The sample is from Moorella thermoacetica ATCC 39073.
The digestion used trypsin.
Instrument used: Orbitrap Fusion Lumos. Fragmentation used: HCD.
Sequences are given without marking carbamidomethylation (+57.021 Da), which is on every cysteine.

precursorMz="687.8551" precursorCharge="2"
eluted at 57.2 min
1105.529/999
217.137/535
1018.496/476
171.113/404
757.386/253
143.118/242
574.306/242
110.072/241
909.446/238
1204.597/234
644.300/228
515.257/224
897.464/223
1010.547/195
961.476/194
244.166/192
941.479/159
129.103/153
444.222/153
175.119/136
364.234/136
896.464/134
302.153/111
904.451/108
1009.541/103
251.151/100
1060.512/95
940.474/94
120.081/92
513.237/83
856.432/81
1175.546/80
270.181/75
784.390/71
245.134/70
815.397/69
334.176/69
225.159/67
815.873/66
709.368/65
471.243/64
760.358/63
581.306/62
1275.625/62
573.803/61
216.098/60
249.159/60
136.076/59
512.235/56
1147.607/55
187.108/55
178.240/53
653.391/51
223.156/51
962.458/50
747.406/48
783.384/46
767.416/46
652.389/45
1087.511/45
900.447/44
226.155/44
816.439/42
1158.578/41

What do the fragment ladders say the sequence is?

Converting the precursor at m/z 687.8551 (2+) to neutral mass gives 1373.696 Da.

y ladder, read from the C-terminal end, beginning with water plus a proton (19.018):
y1 175.119: +156.101 = R
y? 444.222: +269.103 = a gap, left open
y? 515.257: +71.035 = A
y? 644.300: +129.043 = E
y? 757.386: +113.086 = L/I
y? 904.451: +147.065 = F
y? 961.476: +57.025 = G
y? 1018.496: +57.020 = G
y? 1105.529: +87.033 = S
y? 1204.597: +99.068 = V
y? 1275.625: +71.028 = A
Subtract the last y ion from the whole peptide (MH+): 99.08 = V

In the b series, reading runs from the N-terminus and begins at a proton (1.007):
b2 171.113: +170.106 = perhaps A + V, or G + L/I (order unknown)
b3 270.181: +99.068 = V

Result: VAVSGGFLEA(269.103 Da)R, incomplete where a mass is shown. Leu and Ile weigh the same, so both are written L.

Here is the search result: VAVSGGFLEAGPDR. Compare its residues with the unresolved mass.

GPD weighs 269.101, for the gap of 269.103.
Calculated mass 1373.694 Da; observed 1373.696 Da.

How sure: 0.99
Ions assigned:
| m/z | ion |
|---|---|
| 1105.53 | y11 |
| 1018.50 | y10 |
| 171.11 | b2 |
| 757.39 | y7 |
| 143.12 | a2 |
| 1204.60 | y12 |
| 644.30 | y6 |
| 515.26 | y5 |
| 961.48 | y9 |
| 444.22 | y4 |
| 175.12 | y1 |
| 904.45 | y8 |
| 120.08 | Imm-F |
| 270.18 | b3 |
| 1275.63 | y13 |
| 187.11 | int VS |
| 1087.51 | y11-H2O |
Likely also present: MIGLQTDKDGFFQEAHPK (3+, m/z 688.01): y2 244.17, b2 245.13, b3 302.15, y5 581.31, y6 709.37, y7 856.43, y10 1175.55